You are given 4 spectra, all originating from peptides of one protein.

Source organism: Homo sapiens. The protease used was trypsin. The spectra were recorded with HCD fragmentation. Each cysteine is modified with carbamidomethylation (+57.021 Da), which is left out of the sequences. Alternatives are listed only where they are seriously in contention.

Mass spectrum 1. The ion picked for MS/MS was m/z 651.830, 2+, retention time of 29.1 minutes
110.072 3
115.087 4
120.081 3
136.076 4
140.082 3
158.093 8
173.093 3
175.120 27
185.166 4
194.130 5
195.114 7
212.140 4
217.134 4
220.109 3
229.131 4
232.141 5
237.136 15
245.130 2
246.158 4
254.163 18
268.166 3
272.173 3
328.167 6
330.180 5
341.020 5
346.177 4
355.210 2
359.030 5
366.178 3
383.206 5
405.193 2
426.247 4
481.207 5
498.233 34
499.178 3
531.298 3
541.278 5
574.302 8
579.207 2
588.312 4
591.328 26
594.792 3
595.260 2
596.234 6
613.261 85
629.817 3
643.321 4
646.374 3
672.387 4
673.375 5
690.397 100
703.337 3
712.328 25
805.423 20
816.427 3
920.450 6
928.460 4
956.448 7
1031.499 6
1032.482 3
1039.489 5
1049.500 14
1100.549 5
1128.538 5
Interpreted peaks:
175.120	y1
246.158	y2
591.328	y5
690.397	y6
805.423	y7
920.450	y8
1049.500	y9
254.163	b2
383.206	b3
498.233	b4
613.261	b5
712.328	b6
405.193	b7^2
956.448	b8
1128.538	b10
158.093	y1-NH3
229.131	y2-NH3
330.180	y3-NH3
574.302	y5-NH3
672.387	y6-H2O
673.375	y6-NH3
594.792	y10-NH3^2
237.136	b2-NH3
366.178	b3-NH3
481.207	b4-NH3
596.234	b5-NH3
1039.489	b9-H2O
355.210	a3
928.460	a8
1100.549	a10
643.321	p-NH3^2
173.093	int(TA)
217.134	int(PF-CO)
245.130	int(PF)
328.167	int(PFT-H2O)
346.177	int(PFT)
120.081	imm. F
Proposed sequence: PREDDVPFTAR
ID confidence: secure, 99%

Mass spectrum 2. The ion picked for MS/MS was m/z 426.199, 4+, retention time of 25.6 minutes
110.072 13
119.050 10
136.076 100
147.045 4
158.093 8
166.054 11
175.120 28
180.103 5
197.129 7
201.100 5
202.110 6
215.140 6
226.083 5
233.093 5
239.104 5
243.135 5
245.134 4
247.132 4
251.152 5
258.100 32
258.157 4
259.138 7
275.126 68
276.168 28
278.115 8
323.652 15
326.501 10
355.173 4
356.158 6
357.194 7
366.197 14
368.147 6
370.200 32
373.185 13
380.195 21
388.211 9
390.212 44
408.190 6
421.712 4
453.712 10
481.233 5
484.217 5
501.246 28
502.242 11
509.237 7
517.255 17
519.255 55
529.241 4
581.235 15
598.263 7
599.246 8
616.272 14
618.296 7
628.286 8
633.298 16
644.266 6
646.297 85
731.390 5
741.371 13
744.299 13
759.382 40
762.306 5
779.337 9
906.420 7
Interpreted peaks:
175.120	y1
276.168	y2
390.212	y3
519.255	y4
633.298	y5
275.126	b2
388.211	b3
517.255	b4
646.297	b5
323.652	b5^2
759.382	b6
380.195	b6^2
906.420	b7
453.712	b7^2
158.093	y1-NH3
258.157	y2-H2O
373.185	y3-NH3
501.246	y4-H2O
616.272	y5-NH3
779.337	y6-NH3
370.200	b3-H2O
628.286	b5-H2O
741.371	b6-H2O
247.132	a2
731.390	a6
215.140	int(LE-CO)
243.135	int(LE)
251.152	int(HL)
278.115	int(YN)
509.237	int(HLEE)
110.072	imm. H
136.076	imm. Y
Proposed sequence: HHLEEIM(ox)YNENTR
ID confidence: secure, 99%

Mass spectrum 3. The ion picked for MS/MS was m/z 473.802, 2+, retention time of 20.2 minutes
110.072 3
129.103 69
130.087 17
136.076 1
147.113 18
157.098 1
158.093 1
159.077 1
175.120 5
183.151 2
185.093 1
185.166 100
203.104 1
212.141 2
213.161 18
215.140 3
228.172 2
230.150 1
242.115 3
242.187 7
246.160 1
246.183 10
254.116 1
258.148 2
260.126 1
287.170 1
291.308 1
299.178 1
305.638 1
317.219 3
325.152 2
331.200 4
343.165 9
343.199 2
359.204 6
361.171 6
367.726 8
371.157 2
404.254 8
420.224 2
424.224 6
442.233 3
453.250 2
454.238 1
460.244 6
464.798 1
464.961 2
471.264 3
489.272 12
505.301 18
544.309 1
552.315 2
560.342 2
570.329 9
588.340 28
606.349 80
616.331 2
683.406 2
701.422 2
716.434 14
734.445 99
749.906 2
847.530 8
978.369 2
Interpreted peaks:
147.113	y1
246.183	y2
317.219	y3
404.254	y4
505.301	y5
606.349	y6
734.445	y7
367.726	y7^2
847.530	y8
213.161	b2
701.422	b7
129.103	y1-H2O
130.087	y1-NH3
228.172	y2-H2O
588.340	y6-H2O
716.434	y7-H2O
683.406	b7-H2O
185.166	a2
464.798	p-H2O^2
159.077	int(SA)
185.093	int(TT-H2O)
203.104	int(TT)
212.141	int(KT-H2O)
230.150	int(KT)
242.115	int(TSA-H2O)
242.187	int(IK)
258.148	int(SAV)
260.126	int(TSA)
331.200	int(KTT)
361.171	int(TTSA)
Proposed sequence: VIKTTSAVK
ID confidence: secure, 99%

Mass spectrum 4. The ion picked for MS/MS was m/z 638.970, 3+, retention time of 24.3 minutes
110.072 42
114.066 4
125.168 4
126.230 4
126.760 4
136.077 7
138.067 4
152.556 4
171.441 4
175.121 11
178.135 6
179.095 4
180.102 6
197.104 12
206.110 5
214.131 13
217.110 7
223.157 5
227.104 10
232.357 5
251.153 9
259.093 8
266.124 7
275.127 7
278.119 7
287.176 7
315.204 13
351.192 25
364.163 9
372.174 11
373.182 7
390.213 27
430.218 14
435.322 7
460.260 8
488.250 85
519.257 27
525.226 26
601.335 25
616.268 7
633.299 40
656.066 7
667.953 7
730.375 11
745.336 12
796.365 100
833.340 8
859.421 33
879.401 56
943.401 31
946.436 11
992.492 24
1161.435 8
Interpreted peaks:
175.121	y1
390.213	y3
519.257	y4
633.299	y5
796.365	y6
943.401	y7
214.131	b2
351.192	b3
488.250	b4
601.335	b5
730.375	b6
859.421	b7
430.218	b7^2
373.182	y3-NH3
616.268	y5-NH3
879.401	y7-CH4SO
992.492	y8-CH4SO
197.104	b2-NH3
223.157	int(HL-CO)
251.153	int(HL)
259.093	int(EE)
275.127	int(HH)
110.072	imm. H
136.077	imm. Y
Proposed sequence: GRHHLEEIM(ox)YNENTR
ID confidence: secure, 99%

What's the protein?
GATOR1 complex protein NPRL3 (NPRL3, Q12980).

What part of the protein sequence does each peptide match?
VIKTTSAVK (285-293), PREDDVPFTAR (423-433), GRHHLEEIMYNENTR (522-536), HHLEEIMYNENTR (524-536).

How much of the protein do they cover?
Of the 569 residues in the protein, the peptides cover 35, or 6%.